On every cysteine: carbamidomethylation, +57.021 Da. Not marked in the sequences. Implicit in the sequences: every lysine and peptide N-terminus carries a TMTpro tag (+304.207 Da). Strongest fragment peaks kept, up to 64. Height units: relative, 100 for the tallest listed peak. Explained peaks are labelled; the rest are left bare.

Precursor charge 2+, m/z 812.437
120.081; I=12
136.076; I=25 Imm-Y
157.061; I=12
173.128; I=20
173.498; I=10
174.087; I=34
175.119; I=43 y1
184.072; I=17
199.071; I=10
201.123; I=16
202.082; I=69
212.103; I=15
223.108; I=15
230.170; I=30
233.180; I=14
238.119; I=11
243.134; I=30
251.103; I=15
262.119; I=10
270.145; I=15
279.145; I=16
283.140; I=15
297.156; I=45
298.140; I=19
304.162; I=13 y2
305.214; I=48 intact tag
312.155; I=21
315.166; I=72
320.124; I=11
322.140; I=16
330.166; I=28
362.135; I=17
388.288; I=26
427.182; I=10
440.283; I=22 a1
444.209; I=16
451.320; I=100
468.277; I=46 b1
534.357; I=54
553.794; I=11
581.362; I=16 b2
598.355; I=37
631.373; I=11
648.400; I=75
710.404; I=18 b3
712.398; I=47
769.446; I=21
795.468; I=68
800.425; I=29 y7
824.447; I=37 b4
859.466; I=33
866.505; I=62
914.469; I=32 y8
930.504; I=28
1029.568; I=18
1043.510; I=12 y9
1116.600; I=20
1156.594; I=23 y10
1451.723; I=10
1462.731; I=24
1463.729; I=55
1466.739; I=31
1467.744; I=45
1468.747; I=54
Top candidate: YLENPNALTER (confidence 99%)
Modified residues: only the fixed ones | Formula: C65[13C]7H115N17[15N]2O23 | Theoretical neutral mass: 1622.8589 Da | Bonds covered: 6 of 10 | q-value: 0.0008 | Protein match: KN motif and ankyrin repeat domain-containing protein 2 (Kank2, D3ZD05) | Residues: 600-610 | Taxon: Rattus norvegicus

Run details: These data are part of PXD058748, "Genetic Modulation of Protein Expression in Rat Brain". Sample origin: Rattus norvegicus. The protease used was trypsin. These are HCD spectra acquired on Orbitrap Fusion.